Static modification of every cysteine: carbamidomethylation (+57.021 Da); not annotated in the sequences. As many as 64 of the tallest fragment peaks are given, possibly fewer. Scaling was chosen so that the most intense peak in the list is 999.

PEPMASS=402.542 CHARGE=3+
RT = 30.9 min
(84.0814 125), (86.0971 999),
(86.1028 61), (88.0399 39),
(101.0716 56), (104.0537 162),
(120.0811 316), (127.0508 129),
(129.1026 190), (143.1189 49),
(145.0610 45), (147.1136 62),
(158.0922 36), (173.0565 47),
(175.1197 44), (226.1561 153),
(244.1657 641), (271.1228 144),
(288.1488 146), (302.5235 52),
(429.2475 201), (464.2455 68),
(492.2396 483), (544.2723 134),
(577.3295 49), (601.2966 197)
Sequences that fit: {"MRFGLGDGQPK": 0.99}
Theoretical neutral mass: 1204.6023 Da; Cleavages seen: 7 of 10; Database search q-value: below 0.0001; Residues the ladder does not order: M1-R2, F3-G4, G8-Q9
Identified fragments: 86.0971 -> imm L/I; 244.1657 -> y(2)+; 492.2396 -> b(4)+; 120.0811 -> imm F; 429.2475 -> y(4)+; 601.2966 -> y(6)+; 129.1026 -> y(1)-H2O+; 104.0537 -> imm M; 226.1561 -> y(2)-H2O+; 288.1488 -> b(2)+; 271.1228 -> b(2)-NH3+; 544.2723 -> y(5)+; 84.0814 -> imm K-NH3; 464.2455 -> a(4)+; 147.1136 -> y(1)+; 101.0716 -> imm Q; 173.0565 -> internal GD; 145.0610 -> internal GD-CO; 88.0399 -> imm D

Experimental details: Material from Microbacterium sp. was analysed. Sample conditions: strain: HG3. Proteins were digested with trypsin. Acquisition was done on Q Exactive HF.